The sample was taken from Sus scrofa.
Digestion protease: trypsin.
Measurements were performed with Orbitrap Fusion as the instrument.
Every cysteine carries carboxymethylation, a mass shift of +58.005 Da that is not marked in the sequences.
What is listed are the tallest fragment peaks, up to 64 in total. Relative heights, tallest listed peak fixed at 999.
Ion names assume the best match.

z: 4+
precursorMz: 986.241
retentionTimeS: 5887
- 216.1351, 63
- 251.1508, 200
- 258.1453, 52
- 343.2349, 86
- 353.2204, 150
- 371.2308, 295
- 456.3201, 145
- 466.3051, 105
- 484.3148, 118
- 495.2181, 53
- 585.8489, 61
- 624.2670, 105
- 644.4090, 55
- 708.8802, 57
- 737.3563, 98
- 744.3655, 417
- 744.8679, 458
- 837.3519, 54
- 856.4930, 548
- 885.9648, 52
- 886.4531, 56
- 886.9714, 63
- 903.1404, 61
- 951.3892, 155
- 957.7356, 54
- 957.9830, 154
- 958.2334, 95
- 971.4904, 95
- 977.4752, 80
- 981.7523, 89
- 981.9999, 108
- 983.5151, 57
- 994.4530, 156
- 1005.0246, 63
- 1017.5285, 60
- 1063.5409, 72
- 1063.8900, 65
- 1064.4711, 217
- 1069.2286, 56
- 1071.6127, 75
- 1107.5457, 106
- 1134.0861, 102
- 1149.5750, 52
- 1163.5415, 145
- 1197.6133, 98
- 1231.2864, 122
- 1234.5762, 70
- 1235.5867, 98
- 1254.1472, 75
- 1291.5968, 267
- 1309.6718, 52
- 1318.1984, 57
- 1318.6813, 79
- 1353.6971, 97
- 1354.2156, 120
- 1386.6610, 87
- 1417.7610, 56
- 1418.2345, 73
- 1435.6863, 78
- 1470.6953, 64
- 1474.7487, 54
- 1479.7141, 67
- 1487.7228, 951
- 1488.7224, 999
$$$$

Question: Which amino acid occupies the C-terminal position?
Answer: Arginine (R).

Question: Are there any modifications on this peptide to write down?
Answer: Yes, the following: deamidation on Q12.

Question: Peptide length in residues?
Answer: The peptide has 34 residues.

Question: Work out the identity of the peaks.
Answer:
251.1508 b2
495.2181 b4
585.8489 y11(2+)
624.2670 b5
644.4090 y6
708.8802 y13(2+)
737.3563 b6
856.4930 y8
886.9714 y16(2+)
903.1404 y24(3+)
957.9830 y33(4+)
958.2334 y33(4+) isotope
981.7523 p-18(4+)
981.9999 p-17(4+)
983.5151 y26(3+)
994.4530 b8
1005.0246 y18(2+)
1069.2286 y28(3+)
1071.6127 y10
1107.5457 b9
1149.5750 b19(2+)
1197.6133 y21(2+)
1231.2864 y32(3+)
1235.5867 b10
1254.1472 y22(2+)
1309.6718 y23-18(2+)
1318.6813 y23(2+)
1354.2156 y24(2+)
1386.6610 b23(2+)
1418.2345 y25(2+)
1435.6863 b12
1470.6953 b25-18(2+)
1474.7487 y26(2+)
1479.7141 b25(2+)

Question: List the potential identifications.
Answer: LHDEEIQELQAQ[Deamidated]IQEQHVQIDMDVSKPDLTAALR, probability 0.85 or LHDEEIQELQ[Deamidated]AQIQEQHVQIDMDVSKPDLTAALR, probability 0.10
Same sequence; the site is what is uncertain.